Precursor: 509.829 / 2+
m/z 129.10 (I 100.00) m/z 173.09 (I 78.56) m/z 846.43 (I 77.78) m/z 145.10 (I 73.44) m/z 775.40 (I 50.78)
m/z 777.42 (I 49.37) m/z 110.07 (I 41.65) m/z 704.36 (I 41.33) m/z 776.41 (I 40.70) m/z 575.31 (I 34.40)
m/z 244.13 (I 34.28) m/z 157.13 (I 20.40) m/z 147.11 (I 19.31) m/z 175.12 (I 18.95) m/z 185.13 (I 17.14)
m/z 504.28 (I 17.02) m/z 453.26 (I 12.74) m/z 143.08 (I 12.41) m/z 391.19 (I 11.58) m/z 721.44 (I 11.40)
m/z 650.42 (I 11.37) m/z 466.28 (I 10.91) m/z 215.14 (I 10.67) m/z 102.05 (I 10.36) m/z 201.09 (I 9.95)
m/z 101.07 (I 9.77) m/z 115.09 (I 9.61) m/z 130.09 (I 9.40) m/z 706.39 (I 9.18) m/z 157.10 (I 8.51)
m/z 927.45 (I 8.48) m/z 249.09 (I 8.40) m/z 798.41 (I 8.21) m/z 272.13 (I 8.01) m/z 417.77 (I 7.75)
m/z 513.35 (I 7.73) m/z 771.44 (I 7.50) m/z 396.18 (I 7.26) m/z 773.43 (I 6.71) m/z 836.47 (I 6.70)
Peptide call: ALIAHLKPR
How sure: highly likely
PTMs: none | Calculated monoisotopic mass: 1017.6447 Da | Intensity explained: 15% | Measured neutral mass: 1017.643 Da | Order not fixed by the main ion series: A1-L2, L6-P8
Identified fragments:
H immonium 110.07
a2 157.13
y1 175.12
b2 185.13
y7^2 417.77
y4 513.35
y5 650.42
y6 721.44
Likely interfering peptide: TAAAEALSER [z=2] - b2 173.09, b3 244.13, y3 391.19, y4 504.28, y5 575.31, y6 704.36, y7 775.40, y8 846.43

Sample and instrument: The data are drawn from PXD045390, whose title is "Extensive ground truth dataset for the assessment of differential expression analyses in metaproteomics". The proteins had been digested by trypsin. The mass spectrometer used was Orbitrap Exploris 480, with HCD as the fragmentation method.